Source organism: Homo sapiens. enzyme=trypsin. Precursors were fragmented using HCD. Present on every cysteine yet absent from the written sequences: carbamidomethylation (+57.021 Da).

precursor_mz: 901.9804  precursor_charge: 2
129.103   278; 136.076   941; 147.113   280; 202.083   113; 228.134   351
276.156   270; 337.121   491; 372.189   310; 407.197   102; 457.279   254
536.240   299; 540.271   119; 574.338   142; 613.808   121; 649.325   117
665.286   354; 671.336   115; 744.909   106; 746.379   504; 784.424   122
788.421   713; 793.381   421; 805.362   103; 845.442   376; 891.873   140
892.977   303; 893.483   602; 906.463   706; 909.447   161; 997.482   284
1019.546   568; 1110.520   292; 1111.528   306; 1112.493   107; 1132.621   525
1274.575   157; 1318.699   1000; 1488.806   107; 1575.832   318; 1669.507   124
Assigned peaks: 129.103: y1-H2O+ | 147.113: y1+ | 202.083: internal NS | 228.134: b2+ | 276.156: y2+ | 372.189: b4+ | 407.197: y3+ | 536.240: y4+ | 665.286: y5+ | 671.336: b7+ | 744.909: y13++ | 784.424: b8+ | 788.421: y14++ | 793.381: y6+ | 845.442: y15++ | 892.977: precursor-H2O++ | 893.483: precursor-NH3++ | 906.463: y7+ | 1019.546: y8+ | 1132.621: y9+ | 1318.699: y11+ | 1488.806: y13+ | 1575.832: y14+
Proposed peptide: LNSGLGQ[Deamidated]LILKEEMEK
ID confidence: 99%
PTMs: deamidation on Q7
Chemical formula: C78H135N19O27S
Precursor mass error: -1.8 ppm
Intensity explained: 66%
Protein match: Actin-binding LIM protein 1 (ABLIM1, O14639)
Position in protein: 610-625
Precursor neutral mass: 1801.946 Da
Stretches of unproven order: G6-Q7